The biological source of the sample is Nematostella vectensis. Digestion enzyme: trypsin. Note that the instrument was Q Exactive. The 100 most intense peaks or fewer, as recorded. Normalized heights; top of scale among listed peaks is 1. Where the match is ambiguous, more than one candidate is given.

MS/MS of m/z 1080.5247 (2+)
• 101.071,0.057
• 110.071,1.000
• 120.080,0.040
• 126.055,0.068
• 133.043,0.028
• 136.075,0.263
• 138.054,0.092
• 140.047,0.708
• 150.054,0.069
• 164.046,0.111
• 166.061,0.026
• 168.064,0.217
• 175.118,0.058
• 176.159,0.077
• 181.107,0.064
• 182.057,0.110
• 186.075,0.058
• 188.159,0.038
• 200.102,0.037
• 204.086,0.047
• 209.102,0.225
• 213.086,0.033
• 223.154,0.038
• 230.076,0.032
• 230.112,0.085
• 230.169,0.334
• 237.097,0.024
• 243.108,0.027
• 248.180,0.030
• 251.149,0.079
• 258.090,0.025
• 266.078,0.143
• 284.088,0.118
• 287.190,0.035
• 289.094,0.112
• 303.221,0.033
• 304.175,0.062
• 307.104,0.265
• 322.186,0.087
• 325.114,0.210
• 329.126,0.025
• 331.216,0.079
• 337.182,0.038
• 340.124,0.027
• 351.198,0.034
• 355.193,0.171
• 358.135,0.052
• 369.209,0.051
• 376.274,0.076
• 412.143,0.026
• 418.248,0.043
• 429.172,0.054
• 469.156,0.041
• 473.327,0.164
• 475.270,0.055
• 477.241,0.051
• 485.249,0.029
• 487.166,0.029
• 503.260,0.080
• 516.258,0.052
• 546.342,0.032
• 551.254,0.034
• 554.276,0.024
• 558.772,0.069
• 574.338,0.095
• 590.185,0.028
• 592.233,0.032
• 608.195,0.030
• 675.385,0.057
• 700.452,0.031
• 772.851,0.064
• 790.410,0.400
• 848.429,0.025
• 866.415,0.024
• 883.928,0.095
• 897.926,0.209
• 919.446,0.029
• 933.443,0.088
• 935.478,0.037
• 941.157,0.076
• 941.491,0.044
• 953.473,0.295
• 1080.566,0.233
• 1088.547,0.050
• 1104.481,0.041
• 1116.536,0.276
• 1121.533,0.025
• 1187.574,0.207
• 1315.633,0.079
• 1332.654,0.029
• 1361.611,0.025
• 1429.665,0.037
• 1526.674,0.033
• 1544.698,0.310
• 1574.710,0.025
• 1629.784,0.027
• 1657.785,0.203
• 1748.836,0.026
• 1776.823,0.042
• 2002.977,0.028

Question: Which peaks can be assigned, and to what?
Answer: 101.071 [Q immonium], 110.071 [H immonium], 136.075 [Y immonium], 181.107 [HA-CO internal], 200.102 [AQ internal], 209.102 [HA internal], 223.154 [LH-CO internal], 230.076 [ND internal], 230.169 [cleaved tag], 243.108 [QN internal], 251.149 [LH internal], 303.221 [a1], 322.186 [LHA internal], 331.216 [b1], 358.135 [QND internal], 418.248 [b2], 429.172 [AQND internal], 475.270 [b3], 485.249 [y4-H2O], 503.260 [y4], 546.342 [a4], 574.338 [b4], 675.385 [b5], 790.410 [b6], 897.926 [b14(2+)], 933.443 [b15(2+)], 953.473 [b7], 1088.547 [a8], 1116.536 [b8], 1187.574 [b9], 1315.633 [b10], 1429.665 [b11], 1544.698 [b12], 1629.784 [a13], 1657.785 [b13], 1776.823 [b14-H2O]

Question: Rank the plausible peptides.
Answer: (tmt)-TSGVTDYYAQNDLHALY (very high, 99%)

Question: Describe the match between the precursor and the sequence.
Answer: Since the calculated m/z is 1080.5260, the error works out to -1.2 ppm.

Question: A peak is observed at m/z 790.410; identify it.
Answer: m/z 790.410 is due to b6, that is, the first 6 residues (TSGVTD), charge 1+.

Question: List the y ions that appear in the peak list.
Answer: y4.